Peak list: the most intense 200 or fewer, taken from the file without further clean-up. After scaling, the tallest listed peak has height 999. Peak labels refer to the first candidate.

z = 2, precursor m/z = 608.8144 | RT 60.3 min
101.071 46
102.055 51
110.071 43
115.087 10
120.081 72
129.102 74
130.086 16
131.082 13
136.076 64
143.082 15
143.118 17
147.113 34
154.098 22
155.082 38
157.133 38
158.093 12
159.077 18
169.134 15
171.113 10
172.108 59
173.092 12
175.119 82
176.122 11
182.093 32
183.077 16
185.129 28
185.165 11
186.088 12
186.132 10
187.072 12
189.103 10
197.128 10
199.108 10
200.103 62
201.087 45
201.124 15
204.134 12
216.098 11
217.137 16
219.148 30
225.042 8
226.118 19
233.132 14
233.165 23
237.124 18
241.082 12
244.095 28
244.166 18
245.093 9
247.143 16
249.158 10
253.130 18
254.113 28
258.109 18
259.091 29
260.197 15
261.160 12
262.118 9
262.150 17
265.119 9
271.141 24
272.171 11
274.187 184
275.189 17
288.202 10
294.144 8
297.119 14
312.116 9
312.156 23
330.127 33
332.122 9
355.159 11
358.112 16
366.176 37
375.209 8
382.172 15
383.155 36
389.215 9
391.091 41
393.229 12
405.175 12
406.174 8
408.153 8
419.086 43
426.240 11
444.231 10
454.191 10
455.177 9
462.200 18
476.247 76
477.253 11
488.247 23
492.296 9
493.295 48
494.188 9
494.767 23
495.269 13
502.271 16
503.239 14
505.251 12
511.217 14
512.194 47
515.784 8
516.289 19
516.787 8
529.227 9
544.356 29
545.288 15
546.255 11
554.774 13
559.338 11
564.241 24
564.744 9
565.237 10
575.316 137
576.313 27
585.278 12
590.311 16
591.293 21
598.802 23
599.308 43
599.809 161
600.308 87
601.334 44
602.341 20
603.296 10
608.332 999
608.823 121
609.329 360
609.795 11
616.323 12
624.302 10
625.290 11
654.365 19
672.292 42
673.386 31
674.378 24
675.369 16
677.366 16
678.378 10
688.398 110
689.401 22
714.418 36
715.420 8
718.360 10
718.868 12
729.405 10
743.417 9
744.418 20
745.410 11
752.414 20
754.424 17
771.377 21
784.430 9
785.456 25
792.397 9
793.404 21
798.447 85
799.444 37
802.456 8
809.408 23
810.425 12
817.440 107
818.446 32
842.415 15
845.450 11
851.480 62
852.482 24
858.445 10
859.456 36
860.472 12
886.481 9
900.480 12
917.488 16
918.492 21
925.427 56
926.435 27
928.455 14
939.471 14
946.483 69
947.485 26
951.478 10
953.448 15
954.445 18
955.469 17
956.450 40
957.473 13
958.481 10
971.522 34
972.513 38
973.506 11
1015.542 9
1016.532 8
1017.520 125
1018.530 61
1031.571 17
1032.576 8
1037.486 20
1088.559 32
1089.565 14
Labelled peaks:
274.19 y2
599.81 p-18(2+)
575.32 y5
1017.52 y9
688.40 y6
817.44 y7
600.31 p-18(2+) M+1
175.12 y1
476.25 y4
946.48 y8
200.10 b2
1018.53 y9 M+1
172.11 a2
925.43 b9-18
102.06 imm(E)
512.19 b5-17
101.07 a1
201.09 internal AE
383.16 b4-17
330.13 internal AEE
182.09 b2-18
1088.56 y10
818.45 y7 M+1
259.09 internal EE
254.11 b3-17
926.44 b9-18 M+1
947.49 y8 M+1
271.14 b3
689.40 y6 M+1
253.13 b3-18
275.19 y2 M+1
183.08 b2-17
382.17 b4-18
143.08 internal AA
1089.57 y10 M+1
511.22 b5-18
158.09 y1-17
241.08 internal EE-18
173.09 internal AE-28
176.12 y1 M+1
477.25 y4 M+1
115.09 internal AA-28
624.30 b6-18
529.23 b5
389.22 y3
Candidate: QAAEEIVSDVR
Assignment confidence: 0.99
Elemental formula: C50H85N15O20
Theoretical neutral mass: 1215.6095 Da
Share of listed intensity explained: 32%

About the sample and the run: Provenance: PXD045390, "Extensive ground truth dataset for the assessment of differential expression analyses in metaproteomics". For digestion, trypsin was used. Mass spectrometer Orbitrap Exploris 480, fragmentation HCD.